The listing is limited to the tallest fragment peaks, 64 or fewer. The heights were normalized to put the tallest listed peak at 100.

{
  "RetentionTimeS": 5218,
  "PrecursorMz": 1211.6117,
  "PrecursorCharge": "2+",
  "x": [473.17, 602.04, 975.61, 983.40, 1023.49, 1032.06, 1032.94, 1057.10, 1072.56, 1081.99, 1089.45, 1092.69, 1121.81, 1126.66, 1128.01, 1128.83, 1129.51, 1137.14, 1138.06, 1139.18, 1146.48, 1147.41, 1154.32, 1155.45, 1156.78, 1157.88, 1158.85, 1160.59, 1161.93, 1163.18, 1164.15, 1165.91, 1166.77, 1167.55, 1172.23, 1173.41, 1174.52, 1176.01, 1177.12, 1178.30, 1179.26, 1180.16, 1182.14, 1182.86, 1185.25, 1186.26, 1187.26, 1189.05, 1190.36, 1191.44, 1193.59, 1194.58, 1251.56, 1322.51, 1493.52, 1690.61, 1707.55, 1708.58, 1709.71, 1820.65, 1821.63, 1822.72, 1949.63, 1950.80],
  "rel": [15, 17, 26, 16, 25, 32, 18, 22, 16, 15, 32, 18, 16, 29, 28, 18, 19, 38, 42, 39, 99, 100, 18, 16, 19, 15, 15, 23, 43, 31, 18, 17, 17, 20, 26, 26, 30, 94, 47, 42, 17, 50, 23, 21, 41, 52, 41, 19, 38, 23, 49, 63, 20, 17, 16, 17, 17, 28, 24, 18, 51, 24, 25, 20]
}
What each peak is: 473.17 -> y4; 1493.52 -> b12; 975.61 -> b16(2+); 1032.06 -> b17(2+) +L
Assignment: (cam)-EENVEIHQTLDQTLLELNNL
Probability: 50%
Next best: EENVEIH(cam)QTLDQTLLELNNL (confidence 10%)
The site of the modification is ambiguous.
Measured neutral mass: 2421.209 Da

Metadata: The sample was digested using trypsin. MS/MS fragmentation: CID. Fragment masses are of low resolution, good to about 0.5 m/z.